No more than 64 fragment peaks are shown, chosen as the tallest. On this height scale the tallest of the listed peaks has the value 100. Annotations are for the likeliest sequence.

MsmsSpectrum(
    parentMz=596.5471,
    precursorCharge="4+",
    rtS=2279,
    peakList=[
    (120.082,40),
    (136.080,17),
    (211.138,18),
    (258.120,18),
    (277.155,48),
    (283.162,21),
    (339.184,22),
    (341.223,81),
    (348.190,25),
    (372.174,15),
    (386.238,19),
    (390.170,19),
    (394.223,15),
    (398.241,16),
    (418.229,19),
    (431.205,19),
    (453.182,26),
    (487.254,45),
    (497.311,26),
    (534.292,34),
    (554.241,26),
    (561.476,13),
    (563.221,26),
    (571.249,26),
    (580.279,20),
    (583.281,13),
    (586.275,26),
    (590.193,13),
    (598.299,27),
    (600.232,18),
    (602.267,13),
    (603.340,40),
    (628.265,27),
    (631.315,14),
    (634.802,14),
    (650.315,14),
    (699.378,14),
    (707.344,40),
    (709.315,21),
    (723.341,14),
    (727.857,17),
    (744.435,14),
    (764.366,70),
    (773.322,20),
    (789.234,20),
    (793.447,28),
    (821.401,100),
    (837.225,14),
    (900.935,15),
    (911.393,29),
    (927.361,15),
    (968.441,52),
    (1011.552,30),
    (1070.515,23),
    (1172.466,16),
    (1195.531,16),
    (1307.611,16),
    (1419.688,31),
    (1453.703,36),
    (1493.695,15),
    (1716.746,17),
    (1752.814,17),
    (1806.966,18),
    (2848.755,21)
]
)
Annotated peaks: 341.223 -> y3; 650.315 -> y5; 707.344 -> y6; 764.366 -> y7; 821.401 -> y8; 968.441 -> y9; 634.802 -> y12++; 727.857 -> y13++; 1752.814 -> y16; 277.155 -> b2; 348.190 -> b3; 631.315 -> b5; 1070.515 -> b19++; 1493.695 -> y14-H2O; 120.082 -> immonium F
Proposed peptides:
1) YIAWPLQGWQATFGGGDH(cam)PPK (prob. 0.40)
2) YIAWPLQGWQATFGGGD(cam)HPPK (prob. 0.25)
3) YIAWPLQGWQATFGGGDHPPK(cam) (prob. 0.05)
Precursor neutral mass: 2382.159 Da

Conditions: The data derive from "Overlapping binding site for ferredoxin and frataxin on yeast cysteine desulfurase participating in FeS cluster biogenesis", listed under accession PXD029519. Organisms in this study: Escherichia coli and Saccharomyces cerevisiae. Digestion of the proteins employed trypsin. The instrument was TripleTOF 5600.